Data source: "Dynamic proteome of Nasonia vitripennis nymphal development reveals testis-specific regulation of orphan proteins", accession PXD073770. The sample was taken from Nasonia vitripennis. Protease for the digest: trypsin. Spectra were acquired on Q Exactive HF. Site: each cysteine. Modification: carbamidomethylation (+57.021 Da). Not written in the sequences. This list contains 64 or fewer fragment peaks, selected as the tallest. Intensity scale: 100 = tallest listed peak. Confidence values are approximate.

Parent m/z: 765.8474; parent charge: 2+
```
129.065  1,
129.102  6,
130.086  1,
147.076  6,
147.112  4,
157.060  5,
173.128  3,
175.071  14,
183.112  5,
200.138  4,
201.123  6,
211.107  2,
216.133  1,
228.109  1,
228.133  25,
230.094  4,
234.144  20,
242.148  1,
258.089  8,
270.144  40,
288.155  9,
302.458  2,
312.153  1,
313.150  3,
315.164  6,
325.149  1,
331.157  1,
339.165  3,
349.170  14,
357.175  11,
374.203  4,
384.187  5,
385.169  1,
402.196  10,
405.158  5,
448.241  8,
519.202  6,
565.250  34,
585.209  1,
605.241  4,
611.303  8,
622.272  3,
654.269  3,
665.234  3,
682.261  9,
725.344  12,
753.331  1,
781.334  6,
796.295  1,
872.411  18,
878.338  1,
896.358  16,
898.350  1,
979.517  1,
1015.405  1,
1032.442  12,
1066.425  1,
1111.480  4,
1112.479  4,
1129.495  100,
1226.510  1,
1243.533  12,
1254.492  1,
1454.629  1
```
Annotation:
147.112	y1 +K
234.144	y2 +S
349.170	y3 +D
448.241	y4 +V
611.303	y5 +Y
725.344	y6 +N
872.411	y7 +F
1032.442	y8 +C
1129.495	y9 +P
565.250	y9++
1243.533	y10 +N
622.272	y10++
175.071	b2 +SS
288.155	b3 +L
402.196	b4 +N
129.102	y1-H2O
130.086	y1-NH3
216.133	y2-H2O
331.157	y3-H2O
1111.480	y9-H2O
1226.510	y10-NH3
157.060	b2-H2O
270.144	b3-H2O
384.187	b4-H2O
385.169	b4-NH3
1066.425	b9-NH3
147.076	a2
374.203	a4
173.128	internal SL-CO
183.112	internal SL-H2O
200.138	internal LN-CO
201.123	internal SL
228.133	internal LN
230.094	internal PC-CO
258.089	internal PC
315.164	internal SLN
405.158	internal PCF
519.202	internal NPCF
585.209	internal CFNY
682.261	internal PCFNY
781.334	internal PCFNYV
1112.479	y9-H2O isotope
Shortlist:
- SSLNPCFNYVDSK	high, 99%
PTMs: only the fixed ones
Elemental formula: C66H99N17O23S
Calculated mass: 1529.6820 Da
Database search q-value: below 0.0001
Protein's organism: Nasonia vitripennis
Measured neutral mass: 1529.680 Da
Stretches of unproven order: none